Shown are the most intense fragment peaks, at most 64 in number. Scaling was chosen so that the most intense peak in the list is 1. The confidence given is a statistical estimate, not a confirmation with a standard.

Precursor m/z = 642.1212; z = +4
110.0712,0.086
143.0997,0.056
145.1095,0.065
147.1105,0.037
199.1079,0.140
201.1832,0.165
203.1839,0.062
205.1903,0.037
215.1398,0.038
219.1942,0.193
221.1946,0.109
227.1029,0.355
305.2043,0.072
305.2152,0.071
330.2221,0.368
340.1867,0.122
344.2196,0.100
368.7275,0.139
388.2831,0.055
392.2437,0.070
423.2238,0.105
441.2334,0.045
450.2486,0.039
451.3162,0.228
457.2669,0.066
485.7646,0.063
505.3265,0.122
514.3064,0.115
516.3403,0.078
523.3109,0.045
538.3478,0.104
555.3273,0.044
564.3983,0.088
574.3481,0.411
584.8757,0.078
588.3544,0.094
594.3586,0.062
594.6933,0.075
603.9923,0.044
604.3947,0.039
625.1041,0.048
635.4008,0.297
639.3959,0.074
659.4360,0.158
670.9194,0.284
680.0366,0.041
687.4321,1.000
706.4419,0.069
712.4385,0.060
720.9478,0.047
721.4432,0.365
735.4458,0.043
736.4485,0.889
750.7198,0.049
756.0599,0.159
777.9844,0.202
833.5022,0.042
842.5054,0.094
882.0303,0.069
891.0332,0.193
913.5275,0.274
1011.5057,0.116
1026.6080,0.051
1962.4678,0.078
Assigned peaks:
451.3162: y1
538.3478: y2
639.3959: y3
736.4485: y4
368.7275: y4^2
584.8757: y5^2
635.4008: y6^2
670.9194: y7^2
721.4432: y8^2
777.9844: y9^2
842.5054: y10^2
891.0332: y11^2
594.3586: y11^3
392.2437: b1
505.3265: b2
1011.5057: b6
712.4385: y8-18^2
833.5022: y10-18^2
882.0303: y11-18^2
574.3481: b3-98
687.4321: b4-98
913.5275: b6-98
1026.6080: b7-98
199.1079: int PT
215.1398: int LT
227.1029: int PE
340.1867: int IPE
441.2334: int PELT
706.4419: int TATK(+304.21)
305.2152: whole tag
594.6933: y11^3 M+1
ID: (+304.21)-SLS(+79.97)IPELTATK(+304.21)PTSK(+304.21), probability 99%
PTMs: an iTRAQ 8-plex tag on the N-terminus, phosphorylation on S3, an iTRAQ 8-plex tag on K11 and an iTRAQ 8-plex tag on K15
Formula: C90[13C]21H194N26[15N]3O36P
Mass error: -1.5 ppm
Explained intensity: 68%
Cleavages seen: 13 of 14
Observed mass: 2564.456 Da
Order taken from the database: S3-I4

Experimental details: Biological source: Phaeodactylum tricornutum. Conditions of this sample: material: cells; fraction: fraction 1. Measurements were performed with LTQ Orbitrap Velos as the instrument.